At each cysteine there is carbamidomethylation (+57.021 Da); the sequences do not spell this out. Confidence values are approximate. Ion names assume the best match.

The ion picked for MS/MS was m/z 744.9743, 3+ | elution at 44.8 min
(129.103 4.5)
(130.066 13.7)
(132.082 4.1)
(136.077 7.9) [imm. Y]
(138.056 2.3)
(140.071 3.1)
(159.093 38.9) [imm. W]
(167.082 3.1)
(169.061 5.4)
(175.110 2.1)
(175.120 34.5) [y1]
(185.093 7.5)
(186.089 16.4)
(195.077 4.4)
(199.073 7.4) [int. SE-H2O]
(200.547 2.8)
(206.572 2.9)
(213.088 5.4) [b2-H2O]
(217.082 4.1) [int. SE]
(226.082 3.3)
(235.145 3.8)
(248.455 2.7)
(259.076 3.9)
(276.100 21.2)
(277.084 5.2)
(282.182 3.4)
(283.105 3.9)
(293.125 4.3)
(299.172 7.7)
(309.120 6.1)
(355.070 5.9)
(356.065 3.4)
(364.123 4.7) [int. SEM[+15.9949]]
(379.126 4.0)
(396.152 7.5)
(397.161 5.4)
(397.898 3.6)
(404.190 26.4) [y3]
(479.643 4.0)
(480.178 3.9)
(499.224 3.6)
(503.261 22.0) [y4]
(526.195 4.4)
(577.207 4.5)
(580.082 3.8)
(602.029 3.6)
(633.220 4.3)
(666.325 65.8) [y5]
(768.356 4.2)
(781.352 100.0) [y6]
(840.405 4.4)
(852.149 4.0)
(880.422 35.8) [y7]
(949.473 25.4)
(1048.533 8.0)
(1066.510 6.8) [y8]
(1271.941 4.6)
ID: ETNSESEM[+15.9949]ENWVDYVNDR
Confidence: very likely, 90%
Mods: oxidation on M8 | Theoretical neutral mass: 2231.8913 Da | Protein's organism: Homo sapiens | Observed mass: 2231.901 Da

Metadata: The sample was taken from Homo sapiens. The digest was prepared with trypsin. The spectra were recorded with HCD fragmentation.